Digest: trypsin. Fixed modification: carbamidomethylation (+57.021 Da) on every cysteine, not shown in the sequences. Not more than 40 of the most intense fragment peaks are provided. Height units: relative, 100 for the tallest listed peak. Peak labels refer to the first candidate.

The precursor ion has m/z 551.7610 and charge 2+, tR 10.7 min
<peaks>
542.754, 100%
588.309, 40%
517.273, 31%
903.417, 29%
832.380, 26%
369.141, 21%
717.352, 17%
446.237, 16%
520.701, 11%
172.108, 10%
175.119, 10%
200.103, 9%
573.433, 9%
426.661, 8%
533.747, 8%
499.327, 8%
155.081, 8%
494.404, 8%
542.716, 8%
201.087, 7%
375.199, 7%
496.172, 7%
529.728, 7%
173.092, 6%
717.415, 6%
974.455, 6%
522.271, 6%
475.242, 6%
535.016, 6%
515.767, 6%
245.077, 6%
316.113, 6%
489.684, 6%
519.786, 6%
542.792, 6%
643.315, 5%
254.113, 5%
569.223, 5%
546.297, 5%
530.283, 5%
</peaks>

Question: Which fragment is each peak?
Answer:
mz,ion
175.119,y1 +R
375.199,y3 +AE
446.237,y4 +A
517.273,y5 +A
588.309,y6 +A
717.352,y7 +E
832.380,y8 +D
903.417,y9 +A
974.455,y10 +A
200.103,b2 +QA
254.113,b3-17
369.141,b4-17
569.223,b6-17
172.108,a2
542.754,precursor-18^2+
173.092,internal-EA-28
201.087,internal-EA
245.077,internal-DE
316.113,internal-ADE

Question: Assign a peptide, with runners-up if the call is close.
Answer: QAADEAAAAER (99%)

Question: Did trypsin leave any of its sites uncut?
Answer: No, none.

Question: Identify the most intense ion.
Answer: m/z 542.754, ion precursor-18^2+, the whole peptide after loss of water.